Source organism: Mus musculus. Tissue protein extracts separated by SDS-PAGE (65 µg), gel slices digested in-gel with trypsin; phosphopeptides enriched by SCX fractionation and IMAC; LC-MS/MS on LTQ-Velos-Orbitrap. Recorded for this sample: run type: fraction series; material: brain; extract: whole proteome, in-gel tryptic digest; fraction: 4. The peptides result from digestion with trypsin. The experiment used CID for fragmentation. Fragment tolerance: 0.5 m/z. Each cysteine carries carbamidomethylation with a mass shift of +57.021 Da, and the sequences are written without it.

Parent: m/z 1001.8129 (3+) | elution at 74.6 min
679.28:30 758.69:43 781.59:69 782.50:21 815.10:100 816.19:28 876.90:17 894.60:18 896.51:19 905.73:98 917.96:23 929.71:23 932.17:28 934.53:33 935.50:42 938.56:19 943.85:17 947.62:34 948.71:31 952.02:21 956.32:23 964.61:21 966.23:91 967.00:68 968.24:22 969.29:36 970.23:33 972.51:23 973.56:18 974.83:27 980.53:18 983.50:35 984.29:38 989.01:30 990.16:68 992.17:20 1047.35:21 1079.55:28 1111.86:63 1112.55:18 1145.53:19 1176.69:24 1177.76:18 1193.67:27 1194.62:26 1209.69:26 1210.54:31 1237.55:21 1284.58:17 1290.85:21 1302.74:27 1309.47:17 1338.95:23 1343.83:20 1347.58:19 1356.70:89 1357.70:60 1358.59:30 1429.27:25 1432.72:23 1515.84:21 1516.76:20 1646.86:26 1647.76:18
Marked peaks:
  781.59 y7
  894.60 y8 +I
  1079.55 y10 +AN
  980.53 y18++
  1210.54 y22++
  1432.72 b13
  1646.86 b15 +TI
  905.73 b16++ +Y
  1111.86 b20++
  1347.58 b25++
  1429.27 b26++ +Y
  1176.69 y11-H2O
  1343.83 y24-H2O++
  758.69 b14-H2O++
  815.10 b15-H2O++
  896.51 b16-H2O++
  782.50 y7 isotope
  1177.76 y11-H2O isotope
  1647.76 b15 isotope
Shortlist:
- ISVVWNDDDSSTLTIYN(deam)ANIDDAGIYK | fair, 75%
- ISVVWNDDDSSTLTIYNAN(deam)IDDAGIYK | speculative, 10%
The doubt is over which residue is modified.
Neutral mass: 3002.417 Da